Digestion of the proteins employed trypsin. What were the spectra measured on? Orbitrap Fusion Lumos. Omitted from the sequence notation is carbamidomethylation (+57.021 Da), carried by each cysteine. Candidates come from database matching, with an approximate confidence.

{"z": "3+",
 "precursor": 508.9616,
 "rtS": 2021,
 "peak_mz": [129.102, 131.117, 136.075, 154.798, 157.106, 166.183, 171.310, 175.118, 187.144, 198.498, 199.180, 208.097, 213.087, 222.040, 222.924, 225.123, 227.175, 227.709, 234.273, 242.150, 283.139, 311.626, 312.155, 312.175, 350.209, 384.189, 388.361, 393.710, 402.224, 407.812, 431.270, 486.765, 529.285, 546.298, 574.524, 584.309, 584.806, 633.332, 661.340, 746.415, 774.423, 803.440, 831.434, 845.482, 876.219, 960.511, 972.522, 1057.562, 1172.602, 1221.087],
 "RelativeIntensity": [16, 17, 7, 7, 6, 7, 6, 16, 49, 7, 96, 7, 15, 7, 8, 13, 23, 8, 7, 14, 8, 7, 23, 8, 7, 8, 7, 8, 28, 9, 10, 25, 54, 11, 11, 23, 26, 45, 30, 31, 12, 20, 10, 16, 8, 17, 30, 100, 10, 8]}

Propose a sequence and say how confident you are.
LIIQPDVISDQKR
Reliability: confident
Competing matches: none found

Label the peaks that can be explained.
157.11 = y1-H2O; 175.12 = y1; 199.18 = a2; 213.09 = internal-PD; 227.18 = b2; 242.15 = internal-IQ; 312.16 = internal-PDV; 431.27 = y3; 529.29 = y9++; 546.30 = y4; 584.31 = y10-H2O++; 584.81 = y10-NH3++; 633.33 = y5; 746.42 = y6; 845.48 = y7; 960.51 = y8; 1057.56 = y9